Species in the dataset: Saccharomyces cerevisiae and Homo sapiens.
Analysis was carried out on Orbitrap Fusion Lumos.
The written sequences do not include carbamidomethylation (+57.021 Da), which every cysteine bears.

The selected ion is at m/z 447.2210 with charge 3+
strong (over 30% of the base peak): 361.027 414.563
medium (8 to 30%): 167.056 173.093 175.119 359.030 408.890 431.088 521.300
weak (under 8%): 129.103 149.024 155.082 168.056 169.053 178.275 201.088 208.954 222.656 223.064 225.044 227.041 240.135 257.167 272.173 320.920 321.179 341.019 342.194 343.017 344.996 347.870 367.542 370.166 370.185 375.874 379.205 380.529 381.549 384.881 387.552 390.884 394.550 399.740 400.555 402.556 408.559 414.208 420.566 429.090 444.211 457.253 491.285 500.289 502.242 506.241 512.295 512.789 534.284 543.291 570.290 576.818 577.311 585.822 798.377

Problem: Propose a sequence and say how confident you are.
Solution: AEKDRES(+79.97)LRR, very strong, 99%

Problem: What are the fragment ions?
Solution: 173.093 (a2), 175.119 (y1), 201.088 (b2), 222.656 (y3^2), 257.167 (y4-H3PO4^2), 380.529 (y8^3), 399.740 (y6-H3PO4^2), 414.563 (precursor-H3PO4^3), 444.211 (b4), 457.253 (y7-H3PO4^2), 506.241 (y7^2), 521.300 (y8-H3PO4^2), 534.284 (b9-H3PO4^2), 570.290 (y8^2), 585.822 (y9-H3PO4^2), 798.377 (b7-H3PO4)